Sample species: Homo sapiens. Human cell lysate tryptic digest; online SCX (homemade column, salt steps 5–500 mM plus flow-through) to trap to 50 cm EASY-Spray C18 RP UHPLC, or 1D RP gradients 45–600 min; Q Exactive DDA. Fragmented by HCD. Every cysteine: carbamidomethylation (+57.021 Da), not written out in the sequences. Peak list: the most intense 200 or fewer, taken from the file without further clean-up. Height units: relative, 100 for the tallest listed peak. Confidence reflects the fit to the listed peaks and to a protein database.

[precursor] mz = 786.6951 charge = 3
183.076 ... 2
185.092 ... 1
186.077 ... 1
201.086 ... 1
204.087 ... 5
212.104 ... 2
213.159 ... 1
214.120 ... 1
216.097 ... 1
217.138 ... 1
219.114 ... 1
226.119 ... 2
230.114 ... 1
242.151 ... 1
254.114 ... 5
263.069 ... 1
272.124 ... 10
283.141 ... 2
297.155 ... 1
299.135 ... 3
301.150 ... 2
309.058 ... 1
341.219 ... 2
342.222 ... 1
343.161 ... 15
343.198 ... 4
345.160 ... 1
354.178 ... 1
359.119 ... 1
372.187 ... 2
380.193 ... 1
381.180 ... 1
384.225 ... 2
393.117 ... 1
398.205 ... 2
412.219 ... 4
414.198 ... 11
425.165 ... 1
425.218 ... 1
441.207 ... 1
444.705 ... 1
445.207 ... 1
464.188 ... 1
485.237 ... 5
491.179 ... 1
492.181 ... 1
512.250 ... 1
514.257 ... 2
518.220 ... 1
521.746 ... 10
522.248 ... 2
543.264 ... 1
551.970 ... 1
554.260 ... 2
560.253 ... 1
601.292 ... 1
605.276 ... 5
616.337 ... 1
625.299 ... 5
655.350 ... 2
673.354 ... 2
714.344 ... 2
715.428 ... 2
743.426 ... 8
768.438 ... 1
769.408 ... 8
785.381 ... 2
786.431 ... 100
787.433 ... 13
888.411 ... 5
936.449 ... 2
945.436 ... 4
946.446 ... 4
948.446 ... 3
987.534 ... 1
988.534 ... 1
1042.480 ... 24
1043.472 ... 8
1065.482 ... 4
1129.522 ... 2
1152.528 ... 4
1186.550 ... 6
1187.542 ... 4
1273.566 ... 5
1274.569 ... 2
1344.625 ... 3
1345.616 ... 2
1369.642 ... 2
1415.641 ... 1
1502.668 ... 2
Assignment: (+42.01)-ASAAAASAAAASAASGSPGPGEGSAGGEK (confidence 0.99)
PTMs: acetylation on the N-terminus; Chemical formula: C94H152N30O41; Calculated monoisotopic mass: 2357.0731 Da; Error: -4.1 ppm; Bonds covered: 15 of 28; Protein match: Transcription intermediary factor 1-beta (TRIM28, Q13263); Residues: 3-31; Organism: Homo sapiens; Residues the ladder does not order: A1-S2, S7-A9, P20-K29
Fragment assignments: 183.076 -> b2-18 | 185.092 -> SP internal | 201.086 -> b2 | 212.104 -> GPG internal | 214.120 -> AAA internal | 216.097 -> ASG internal | 230.114 -> SAA internal | 254.114 -> b3-18 | 272.124 -> b3 | 299.135 -> GSPG internal | 301.150 -> SAAA internal | 343.161 -> b4 | 372.187 -> y4-18 | 414.198 -> b5 | 444.705 -> y10^2+ | 445.207 -> y10^2+ isotope | 485.237 -> b6 | 521.746 -> y12^2+ | 522.248 -> y12^2+ isotope | 554.260 -> b7-18 | 625.299 -> b8-18 | 714.344 -> b9 | 888.411 -> y10 | 945.436 -> y11 | 946.446 -> y11 isotope | 1042.480 -> y12 | 1129.522 -> y13 | 1186.550 -> y14 | 1273.566 -> y15 | 1274.569 -> y15 isotope | 1344.625 -> y16 | 1415.641 -> y17 | 1502.668 -> y18